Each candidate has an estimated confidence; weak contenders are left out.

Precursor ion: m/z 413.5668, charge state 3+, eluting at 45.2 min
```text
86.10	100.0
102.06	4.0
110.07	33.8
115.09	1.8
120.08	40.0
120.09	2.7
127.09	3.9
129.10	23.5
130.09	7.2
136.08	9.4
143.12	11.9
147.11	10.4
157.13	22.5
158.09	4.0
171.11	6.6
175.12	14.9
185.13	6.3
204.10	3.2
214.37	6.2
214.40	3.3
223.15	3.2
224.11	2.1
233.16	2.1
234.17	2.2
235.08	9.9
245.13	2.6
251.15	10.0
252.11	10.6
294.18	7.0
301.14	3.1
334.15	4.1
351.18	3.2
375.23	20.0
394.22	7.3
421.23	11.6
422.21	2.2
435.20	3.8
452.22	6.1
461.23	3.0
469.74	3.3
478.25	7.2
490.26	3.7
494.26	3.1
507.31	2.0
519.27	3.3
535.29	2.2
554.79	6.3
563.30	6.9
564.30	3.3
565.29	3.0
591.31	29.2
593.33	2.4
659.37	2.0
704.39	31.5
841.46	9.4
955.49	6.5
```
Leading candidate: LAVNHLTDLSR 99%
Modifications: none
Chemical formula: C53H91N17O17
Calculated monoisotopic mass: 1237.6779 Da
Precursor mass error: +0.6 ppm
Intensity explained: 67%
Bonds covered: 9 of 10
Measured neutral mass: 1237.679 Da
Residues the ladder does not order: L9-S10
Fragment ions: 86.10 [L/I immonium], 110.07 [H immonium], 143.12 [int(AV-28)], 157.13 [a2], 158.09 [y1-17], 171.11 [int(AV)], 175.12 [y1], 185.13 [b2], 223.15 [int(HL-28)], 224.11 [int(NH-28)], 245.13 [y2-17], 251.15 [int(HL)], 252.11 [int(NH)], 351.18 [int(VNH)], 375.23 [y3], 421.23 [y7(2+)], 469.74 [y8-17(2+)], 478.25 [y8(2+)], 490.26 [y4], 519.27 [y9-17(2+)], 554.79 [y10-17(2+)], 563.30 [y10(2+)], 591.31 [y5], 704.39 [y6], 841.46 [y7], 955.49 [y8]

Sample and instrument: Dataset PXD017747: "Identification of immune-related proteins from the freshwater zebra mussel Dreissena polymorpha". Sample origin: Dreissena polymorpha. Enzyme: trypsin. Spectra were acquired on Q Exactive HF.